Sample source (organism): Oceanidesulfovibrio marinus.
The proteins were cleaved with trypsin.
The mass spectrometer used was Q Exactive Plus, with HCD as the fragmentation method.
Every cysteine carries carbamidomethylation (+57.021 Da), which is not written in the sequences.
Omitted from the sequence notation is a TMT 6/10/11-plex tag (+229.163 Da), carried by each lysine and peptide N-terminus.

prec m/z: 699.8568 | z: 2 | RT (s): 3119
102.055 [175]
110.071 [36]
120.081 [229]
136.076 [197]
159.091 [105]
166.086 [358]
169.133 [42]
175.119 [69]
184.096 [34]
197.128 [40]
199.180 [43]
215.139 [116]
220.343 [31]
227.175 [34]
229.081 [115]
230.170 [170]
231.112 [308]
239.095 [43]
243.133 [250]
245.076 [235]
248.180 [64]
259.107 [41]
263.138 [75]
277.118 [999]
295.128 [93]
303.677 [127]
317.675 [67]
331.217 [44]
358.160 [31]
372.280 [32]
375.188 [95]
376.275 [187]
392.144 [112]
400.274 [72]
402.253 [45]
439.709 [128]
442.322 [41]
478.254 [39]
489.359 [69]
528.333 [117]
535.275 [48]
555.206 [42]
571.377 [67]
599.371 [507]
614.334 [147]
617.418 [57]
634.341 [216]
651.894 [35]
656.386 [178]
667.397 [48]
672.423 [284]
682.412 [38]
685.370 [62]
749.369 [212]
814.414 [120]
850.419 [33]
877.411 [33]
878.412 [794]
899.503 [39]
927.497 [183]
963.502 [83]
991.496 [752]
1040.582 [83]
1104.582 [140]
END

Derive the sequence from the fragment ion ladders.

Precursor record: m/z 699.8568 | charge 2+ | neutral mass 1397.699 Da.

The b series goes from the N-terminus, and its starting value is a proton (1.007):
b1 331.217: +330.210 = T with the terminal +229.16
b2 478.254: +147.037 = M(+15.99)
b3 535.275: +57.021 = G
b4 634.341: +99.066 = V
b5 749.369: +115.028 = D
b6 878.412: +129.043 = E
b7 991.496: +113.084 = L/I
b8 1104.582: +113.086 = L/I
Final b -> MH+ less water: 276.11 = a gap (could be E + F, in either order)

Sequence with mass gaps: TM(ox)GVDELL(276.11 Da). Leu and Ile weigh the same, so both are written L.

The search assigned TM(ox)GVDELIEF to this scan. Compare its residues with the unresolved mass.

276.11: EF, 276.111 by calculation
Calculated mass 1397.695 Da; observed 1397.699 Da.

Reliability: very high
Assigned peaks:
Imm-E	102.055
Imm-F	120.081
y1	166.086
int LI-CO	199.180
int EL-CO	215.139
int LI	227.175
cleaved tag	230.170
int EL	243.133
int DE	245.076
y2-H2O	277.118
y2	295.128
b1	331.217
int DEL	358.160
b2	478.254
b3	535.275
b4	634.341
b5-CH4SO	685.370
b5	749.369
b6-CH4SO	814.414
a6	850.419
b6	878.412
b7-CH4SO	927.497
a7	963.502
b7	991.496
b8-CH4SO	1040.582
b8	1104.582